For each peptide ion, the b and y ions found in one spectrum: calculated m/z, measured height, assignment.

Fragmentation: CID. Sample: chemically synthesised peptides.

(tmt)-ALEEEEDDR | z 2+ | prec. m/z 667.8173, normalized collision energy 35
* 267.611	10 y4++
* 290.146	500 y2
* 301.207	70 b1
* 405.173	60 y3
* 414.291	70 b2
* 517.717	60 y8++
* 534.215	90 y4
* 543.334	220 b3
* 672.377	60 b4
* 792.301	80 y6
* 801.419	190 b5
* 921.343	40 y7
* 930.462	150 b6
* 1034.427	90 y8
* 1045.489	999 b7
* 1160.516	330 b8

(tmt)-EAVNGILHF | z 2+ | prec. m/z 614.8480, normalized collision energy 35
* 303.145	260 y2
* 350.692	30 y6++
* 359.213	20 b1
* 416.229	90 y3
* 430.250	20 b2
* 529.313	50 y4
* 532.309	729 b8++
* 586.335	70 y5
* 643.361	40 b4
* 700.378	150 y6
* 813.467	440 b6
* 870.483	20 y8
* 926.551	999 b7

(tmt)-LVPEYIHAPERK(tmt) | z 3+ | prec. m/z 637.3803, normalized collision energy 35
* 266.692	70 y2++
* 343.254	250 b1
* 376.276	140 y1
* 379.740	20 y4++
* 415.258	50 y5++
* 442.323	260 b2
* 483.788	110 y6++
* 532.377	50 y2
* 540.330	60 y7++
* 541.316	170 b7++
* 576.834	50 b8++
* 621.861	420 y8++
* 625.361	50 b9++
* 668.418	140 b4
* 686.383	20 y9++
* 689.882	10 b10++
* 734.909	999 y10++
* 758.472	130 y4
* 767.933	50 b11++
* 784.443	380 y11++
* 829.509	80 y5
* 831.481	130 b5
* 944.565	190 b6
* 966.568	60 y6
* 1079.652	10 y7
* 1081.624	20 b7
* 1152.661	20 b8
* 1378.757	20 b10
* 1468.811	10 y10

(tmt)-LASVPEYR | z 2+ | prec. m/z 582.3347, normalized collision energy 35
* 175.119	30 y1
* 338.182	999 y2
* 343.254	100 b1
* 414.291	90 b2
* 501.323	110 b3
* 564.278	70 y4
* 600.392	290 b4
* 663.346	20 y5
* 750.378	70 y6
* 821.415	160 y7
* 826.487	919 b6
* 989.551	50 b7

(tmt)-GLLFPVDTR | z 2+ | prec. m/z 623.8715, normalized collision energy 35
* 276.167	739 y2
* 287.192	20 b1
* 400.276	50 b2
* 513.360	90 b3
* 587.315	40 y5
* 660.428	180 b4
* 734.383	40 y6
* 847.467	30 y7
* 856.549	40 b6
* 971.576	999 b7
* 1072.624	10 b8

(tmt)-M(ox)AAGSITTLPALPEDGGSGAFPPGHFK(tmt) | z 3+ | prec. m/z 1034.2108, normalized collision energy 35
* 376.276	90 y1
* 377.206	40 b1
* 407.742	20 y5++
* 448.243	50 b2
* 456.269	430 y6++
* 519.280	40 b3
* 523.344	130 y2
* 529.803	90 y7++
* 565.321	20 y8++
* 576.301	30 b4
* 593.832	50 y9++
* 637.348	20 y10++
* 660.403	40 y3
* 663.333	90 b5
* 665.859	50 y11++
* 694.370	260 y12++
* 717.424	130 y4
* 751.883	40 y13++
* 776.417	130 b6
* 814.477	210 y5
* 816.404	40 y14++
* 864.931	290 y15++
* 877.465	90 b7
* 911.530	999 y6
* 921.473	110 y16++
* 978.513	160 b8
* 1005.518	579 y18++
* 1058.599	110 y7
* 1062.060	20 y19++
* 1091.597	549 b9
* 1112.584	40 y20++
* 1129.636	20 y8
* 1163.107	40 y21++
* 1186.657	60 y9
* 1188.650	40 b10
* 1219.650	20 y22++
* 1259.687	80 b11
* 1273.689	30 y10
* 1289.644	70 b25++
* 1291.676	30 y24++
* 1327.195	20 y25++
* 1330.711	30 y11
* 1363.178	70 b26++
* 1372.771	280 b12
* 1387.732	70 y12
* 1502.759	30 y13
* 1598.866	20 b14
* 1631.802	10 y14
* 1713.893	50 b15
* 1728.854	220 y15

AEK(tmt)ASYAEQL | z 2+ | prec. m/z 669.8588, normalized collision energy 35
* 201.087	10 b2
* 260.160	80 y2
* 389.203	30 y3
* 440.242	20 b6++
* 460.240	60 y4
* 475.761	40 b7++
* 540.282	110 b8++
* 558.345	120 b3
* 569.819	40 y8++
* 604.311	999 b9++
* 623.304	60 y5
* 629.382	110 b4
* 634.340	10 y9++
* 710.336	30 y6
* 716.414	90 b5
* 781.373	30 y7
* 879.477	230 b6
* 950.514	200 b7
* 1079.557	330 b8